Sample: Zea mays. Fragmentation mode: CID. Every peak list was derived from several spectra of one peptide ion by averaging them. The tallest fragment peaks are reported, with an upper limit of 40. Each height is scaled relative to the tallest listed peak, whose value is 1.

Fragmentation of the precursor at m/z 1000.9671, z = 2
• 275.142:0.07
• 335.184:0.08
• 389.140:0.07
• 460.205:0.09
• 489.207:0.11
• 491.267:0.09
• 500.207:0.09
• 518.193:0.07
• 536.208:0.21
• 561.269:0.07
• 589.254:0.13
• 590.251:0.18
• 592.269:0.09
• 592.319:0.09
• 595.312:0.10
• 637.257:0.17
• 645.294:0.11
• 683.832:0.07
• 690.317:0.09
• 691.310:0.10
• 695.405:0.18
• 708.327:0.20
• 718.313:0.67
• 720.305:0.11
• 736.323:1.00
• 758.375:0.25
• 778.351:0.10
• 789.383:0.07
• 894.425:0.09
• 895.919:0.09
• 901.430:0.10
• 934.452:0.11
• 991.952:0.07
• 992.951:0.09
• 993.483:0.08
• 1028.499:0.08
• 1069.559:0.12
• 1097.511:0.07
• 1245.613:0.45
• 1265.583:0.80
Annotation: y3 335.184; internal AGME 389.140; y5 491.267; b5-H2O 518.193; b5 536.208; y6 592.319; b6 637.257; y7-NH3 690.317; a7 708.327; b7-H2O 718.313; b7 736.323; precursor-H2O²⁺ 991.952; y11 1097.511; y13 1265.583
Likeliest peptide: FAGMETVPAGFDADTGVTSK, probability 0.90
Formula: C87H133N21O31S | Calculated mass: 1999.9197 Da | Matched intensity: 54%